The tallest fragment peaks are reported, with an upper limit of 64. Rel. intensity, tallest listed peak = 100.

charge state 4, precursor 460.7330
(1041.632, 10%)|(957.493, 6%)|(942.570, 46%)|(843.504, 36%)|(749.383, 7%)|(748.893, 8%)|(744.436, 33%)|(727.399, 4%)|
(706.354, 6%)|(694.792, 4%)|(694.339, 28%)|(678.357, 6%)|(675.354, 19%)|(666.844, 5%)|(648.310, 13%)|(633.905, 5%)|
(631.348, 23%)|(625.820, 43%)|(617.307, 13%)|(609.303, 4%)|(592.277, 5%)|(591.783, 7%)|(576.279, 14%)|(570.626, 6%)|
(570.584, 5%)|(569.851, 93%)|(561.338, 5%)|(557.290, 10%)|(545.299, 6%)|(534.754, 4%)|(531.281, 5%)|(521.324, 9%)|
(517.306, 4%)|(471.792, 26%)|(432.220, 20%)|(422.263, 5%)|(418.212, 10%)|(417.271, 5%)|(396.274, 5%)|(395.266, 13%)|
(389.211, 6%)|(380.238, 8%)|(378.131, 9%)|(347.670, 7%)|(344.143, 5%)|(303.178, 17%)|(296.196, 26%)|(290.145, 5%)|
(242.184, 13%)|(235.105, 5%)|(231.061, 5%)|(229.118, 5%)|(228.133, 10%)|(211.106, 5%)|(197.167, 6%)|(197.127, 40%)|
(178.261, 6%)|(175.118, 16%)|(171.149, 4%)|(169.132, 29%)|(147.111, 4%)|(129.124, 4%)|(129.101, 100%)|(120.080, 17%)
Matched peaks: 120.080 [immonium F], 175.118 [y1], 211.106 [b2-H2O], 229.118 [b2], 303.178 [y2], 344.143 [b3], 378.131 [int(DDF)], 432.220 [y3], 545.299 [y4], 557.290 [y9(2+)], 576.279 [y14(3+)], 617.307 [y10-NH3(2+)], 625.820 [y10(2+)], 648.310 [b11(2+)], 666.844 [y11-NH3(2+)], 675.354 [y11(2+)], 748.893 [y12(2+)]
Candidate: IDDFVHRPSNNLEQR
Reliability: very strong, 99%
Competing matches: none close
PTMs: none | Molecular formula: C78H122N26O26 | Mass error: +0.3 ppm | Explained intensity: 24% | Backbone bonds with an ion: 10 of 14 | Observed mass: 1838.903 Da | Residues whose order the peaks leave open: R7-N11

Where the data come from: Yeast (Saccharomyces cerevisiae) strains expressing HA-tagged Tom40 or a Tom40-18 variant were compared with a pdr5-deletion strain carrying the empty p426-ADH vector, four replicates each. The design likely probes proteins associated with the mitochondrial outer membrane translocase Tom40. Experimental condition: organism: Saccharomyces cerevisiae. Protease: trypsin. Ions fragmented via HCD.